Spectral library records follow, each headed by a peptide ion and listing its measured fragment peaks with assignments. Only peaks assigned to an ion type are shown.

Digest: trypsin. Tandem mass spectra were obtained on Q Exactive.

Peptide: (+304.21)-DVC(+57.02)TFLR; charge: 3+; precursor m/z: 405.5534
<peaks>
133.043(22%) Imm-C(cam);
158.092(7%) y1-NH3;
175.119(31%) y1;
221.128(11%) int(TF-CO);
249.123(4%) int(TF);
271.175(9%) y2-NH3;
288.202(11%) y2;
420.234(100%) b1;
435.270(13%) y3;
491.309(5%) a2;
519.302(10%) b2;
536.318(25%) y4;
696.346(14%) y5
</peaks>
Assignment confidence: almost certain, 99%